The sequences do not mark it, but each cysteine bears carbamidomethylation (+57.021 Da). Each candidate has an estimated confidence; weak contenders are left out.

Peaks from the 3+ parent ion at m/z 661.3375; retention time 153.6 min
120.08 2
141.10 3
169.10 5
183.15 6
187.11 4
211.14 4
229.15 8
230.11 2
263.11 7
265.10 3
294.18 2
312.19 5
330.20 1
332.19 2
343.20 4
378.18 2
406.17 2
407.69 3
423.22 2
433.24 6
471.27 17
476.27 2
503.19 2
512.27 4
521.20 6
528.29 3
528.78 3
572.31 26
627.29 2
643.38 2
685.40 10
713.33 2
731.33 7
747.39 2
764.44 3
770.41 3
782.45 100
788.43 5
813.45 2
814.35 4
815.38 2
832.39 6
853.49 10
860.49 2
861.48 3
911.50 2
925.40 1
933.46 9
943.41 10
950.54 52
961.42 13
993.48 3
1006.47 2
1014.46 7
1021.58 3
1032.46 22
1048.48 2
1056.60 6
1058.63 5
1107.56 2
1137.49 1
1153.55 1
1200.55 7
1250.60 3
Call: SGGGFDPLTEAPAPITPAQR (confidence 99%)
Formula: C87H136N24O29 | Matched intensity: 75% | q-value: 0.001 | Protein: Aspartate--tRNA(Asp/Asn) ligase (aspS, A0A2X0VFB9) | Position in protein: 577-596 | Organism: Schaalia odontolytica | Neutral mass: 1980.991 Da | Order not shown by the fragments: S1-F5, P7-L8, P17-R20
Explained peaks:
y7 782.45
y9 950.54
y5 572.31
b11 1032.46
y4 471.27
b10 961.42
y8 853.49
b10-H2O 943.41
y6 685.40
b13 1200.55
b8 731.33
b11-H2O 1014.46
b6 521.20
internal-PL-CO 183.15
b9 832.39
internal-PLT 312.19
internal-AP 169.10
internal-PL 211.14
internal-PLTEA 512.27
y7-H2O 764.44
y10 1021.58
internal-AP-CO 141.10
internal-PLT-H2O 294.18
b6-H2O 503.19
b8-H2O 713.33
imm F 120.08
b5 406.17
a5 378.18

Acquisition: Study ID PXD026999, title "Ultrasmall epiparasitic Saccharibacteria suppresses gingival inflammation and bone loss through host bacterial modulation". Sample: Schaalia odontolytica. Sample details: material: cell wall; medium: brain heart infusion (BHI) broth; time: 24 h growth; extract: mutanolysin-released cell wall proteins. The proteins had been digested by trypsin. Measured on Orbitrap Fusion.